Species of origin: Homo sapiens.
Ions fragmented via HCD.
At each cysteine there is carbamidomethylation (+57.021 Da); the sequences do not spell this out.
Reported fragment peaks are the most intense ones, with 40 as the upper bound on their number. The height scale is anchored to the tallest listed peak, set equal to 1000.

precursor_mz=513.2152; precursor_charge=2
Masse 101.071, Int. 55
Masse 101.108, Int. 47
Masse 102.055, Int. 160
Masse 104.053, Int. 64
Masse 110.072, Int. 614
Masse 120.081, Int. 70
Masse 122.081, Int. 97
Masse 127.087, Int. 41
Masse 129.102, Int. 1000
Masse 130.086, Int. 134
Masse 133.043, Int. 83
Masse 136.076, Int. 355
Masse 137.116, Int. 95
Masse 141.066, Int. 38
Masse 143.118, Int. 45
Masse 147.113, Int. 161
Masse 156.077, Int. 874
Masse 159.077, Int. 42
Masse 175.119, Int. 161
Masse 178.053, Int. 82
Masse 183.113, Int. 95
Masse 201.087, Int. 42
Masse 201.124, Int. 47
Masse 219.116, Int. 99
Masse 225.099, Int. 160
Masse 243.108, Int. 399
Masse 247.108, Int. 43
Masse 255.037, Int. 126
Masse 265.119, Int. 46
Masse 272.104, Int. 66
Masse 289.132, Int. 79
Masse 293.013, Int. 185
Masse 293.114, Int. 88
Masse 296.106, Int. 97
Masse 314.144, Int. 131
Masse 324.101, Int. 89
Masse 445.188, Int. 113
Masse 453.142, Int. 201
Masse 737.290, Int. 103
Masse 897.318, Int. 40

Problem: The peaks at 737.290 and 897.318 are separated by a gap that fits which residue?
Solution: A gap of 160.028 fits cysteine (C) with carbamidomethylation, residue mass 160.031.

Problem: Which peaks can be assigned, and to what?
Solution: 156.077 y1, 110.072 immonium H, 243.108 y2, 136.076 immonium Y, 453.142 int(CYE), 102.055 immonium E, 225.099 y2-H2O, 314.144 y3, 445.188 y4, 737.290 y6, 296.106 int(CY-CO), 324.101 int(CY), 293.114 int(YE), 133.043 immonium C(cam), 289.132 b2, 272.104 b2-NH3, 104.053 immonium M, 101.108 a1, 265.119 int(YE-CO), 159.077 int(AS), 897.318 y7, 141.066 int(AS-H2O)

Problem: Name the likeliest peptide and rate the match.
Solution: KCYEMASH
Match probability: 0.99

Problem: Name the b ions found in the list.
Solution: b2.